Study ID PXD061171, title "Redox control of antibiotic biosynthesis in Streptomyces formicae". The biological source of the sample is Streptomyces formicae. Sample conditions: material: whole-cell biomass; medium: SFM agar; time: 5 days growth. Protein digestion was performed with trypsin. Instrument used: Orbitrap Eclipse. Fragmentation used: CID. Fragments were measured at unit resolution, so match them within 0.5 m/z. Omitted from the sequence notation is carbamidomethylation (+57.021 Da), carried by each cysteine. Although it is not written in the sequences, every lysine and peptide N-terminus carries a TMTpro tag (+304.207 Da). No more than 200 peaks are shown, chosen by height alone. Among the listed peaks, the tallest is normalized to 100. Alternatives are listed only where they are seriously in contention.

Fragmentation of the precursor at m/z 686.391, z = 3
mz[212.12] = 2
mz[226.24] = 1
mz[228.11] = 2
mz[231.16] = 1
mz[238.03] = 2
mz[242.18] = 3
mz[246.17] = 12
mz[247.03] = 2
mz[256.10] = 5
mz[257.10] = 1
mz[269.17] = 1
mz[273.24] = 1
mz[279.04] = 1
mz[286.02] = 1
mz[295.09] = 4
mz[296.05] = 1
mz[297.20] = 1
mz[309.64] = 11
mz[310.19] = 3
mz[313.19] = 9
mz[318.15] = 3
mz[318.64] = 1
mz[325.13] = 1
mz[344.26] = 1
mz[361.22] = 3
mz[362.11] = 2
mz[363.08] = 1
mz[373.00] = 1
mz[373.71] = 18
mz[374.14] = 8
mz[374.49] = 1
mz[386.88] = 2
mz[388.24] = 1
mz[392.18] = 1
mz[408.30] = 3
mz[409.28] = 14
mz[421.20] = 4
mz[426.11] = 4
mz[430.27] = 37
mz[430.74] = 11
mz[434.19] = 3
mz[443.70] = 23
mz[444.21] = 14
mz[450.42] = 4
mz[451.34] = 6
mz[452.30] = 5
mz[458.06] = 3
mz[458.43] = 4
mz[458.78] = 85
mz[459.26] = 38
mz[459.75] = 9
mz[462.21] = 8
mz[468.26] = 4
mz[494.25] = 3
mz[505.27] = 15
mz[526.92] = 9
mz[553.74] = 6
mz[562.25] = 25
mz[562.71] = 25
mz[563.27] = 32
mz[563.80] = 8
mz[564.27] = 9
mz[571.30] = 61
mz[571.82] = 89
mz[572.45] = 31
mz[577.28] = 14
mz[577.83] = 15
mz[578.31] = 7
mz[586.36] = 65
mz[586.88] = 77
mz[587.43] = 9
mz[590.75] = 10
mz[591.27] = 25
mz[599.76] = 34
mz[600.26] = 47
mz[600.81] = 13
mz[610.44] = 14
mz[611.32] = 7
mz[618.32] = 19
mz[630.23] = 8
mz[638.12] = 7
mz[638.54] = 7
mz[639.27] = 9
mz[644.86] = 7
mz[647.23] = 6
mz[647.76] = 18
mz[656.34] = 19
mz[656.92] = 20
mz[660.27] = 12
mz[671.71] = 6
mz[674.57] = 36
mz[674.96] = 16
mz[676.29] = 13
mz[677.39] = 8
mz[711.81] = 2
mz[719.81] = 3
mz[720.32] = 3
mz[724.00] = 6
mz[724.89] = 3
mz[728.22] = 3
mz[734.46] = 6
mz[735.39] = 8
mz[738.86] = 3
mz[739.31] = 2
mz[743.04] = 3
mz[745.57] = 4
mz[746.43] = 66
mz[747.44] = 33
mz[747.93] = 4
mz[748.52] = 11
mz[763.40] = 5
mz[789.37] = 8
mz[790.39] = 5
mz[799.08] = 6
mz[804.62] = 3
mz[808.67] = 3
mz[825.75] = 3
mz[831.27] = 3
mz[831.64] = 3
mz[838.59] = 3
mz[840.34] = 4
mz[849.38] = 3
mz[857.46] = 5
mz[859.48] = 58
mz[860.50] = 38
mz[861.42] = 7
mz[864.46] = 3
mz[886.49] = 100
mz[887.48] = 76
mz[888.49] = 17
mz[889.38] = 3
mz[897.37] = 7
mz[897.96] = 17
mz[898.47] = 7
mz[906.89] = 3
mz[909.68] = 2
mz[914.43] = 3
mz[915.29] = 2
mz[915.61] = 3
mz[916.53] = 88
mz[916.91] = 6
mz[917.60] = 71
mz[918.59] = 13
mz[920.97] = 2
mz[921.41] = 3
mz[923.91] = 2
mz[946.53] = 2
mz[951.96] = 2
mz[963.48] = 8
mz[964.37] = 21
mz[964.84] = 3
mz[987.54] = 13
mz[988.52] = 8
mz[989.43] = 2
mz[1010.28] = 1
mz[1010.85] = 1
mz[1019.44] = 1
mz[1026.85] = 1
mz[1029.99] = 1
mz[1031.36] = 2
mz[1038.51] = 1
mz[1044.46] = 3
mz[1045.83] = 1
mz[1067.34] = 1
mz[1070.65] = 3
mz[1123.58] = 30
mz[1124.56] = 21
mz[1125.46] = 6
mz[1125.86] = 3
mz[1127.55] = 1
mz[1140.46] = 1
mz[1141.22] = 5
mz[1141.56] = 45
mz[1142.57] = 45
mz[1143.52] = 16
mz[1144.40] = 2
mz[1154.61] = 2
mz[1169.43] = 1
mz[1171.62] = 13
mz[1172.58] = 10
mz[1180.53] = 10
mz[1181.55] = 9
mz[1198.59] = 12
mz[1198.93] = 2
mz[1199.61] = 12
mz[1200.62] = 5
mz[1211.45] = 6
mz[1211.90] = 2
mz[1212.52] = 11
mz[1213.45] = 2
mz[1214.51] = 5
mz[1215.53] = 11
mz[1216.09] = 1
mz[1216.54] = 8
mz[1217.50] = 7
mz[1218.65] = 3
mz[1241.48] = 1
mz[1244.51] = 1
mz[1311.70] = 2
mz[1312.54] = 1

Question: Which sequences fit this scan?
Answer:
* EALQIGPGTPIITTDAR, 99%

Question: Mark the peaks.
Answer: 228.11 y2-H2O, 246.17 y2, 361.22 y3, 434.19 b1, 443.70 y8^2+, 462.21 y4, 494.25 y9^2+, 505.27 b2, 526.92 b8-H2O^2+, 562.25 y11-H2O^2+, 563.27 y5, 571.30 y11^2+, 577.28 b9-H2O^2+, 586.36 b9^2+, 600.26 y12^2+, 618.32 b3, 656.34 y13^2+, 676.29 y6, 746.43 b4, 747.44 b4 M+1, 859.48 b5, 860.50 b5 M+1, 886.49 y8, 916.53 b6, 987.54 y9, 988.52 y9 M+1, 1044.46 y10, 1070.65 b8, 1141.56 y11, 1171.62 b9, 1172.58 b9 M+1, 1198.59 y12

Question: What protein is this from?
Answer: ATP/GTP-binding protein (KY5_5719c, A0A291QGU1), residues 156 to 172; it is shared, with other genes numbering 1.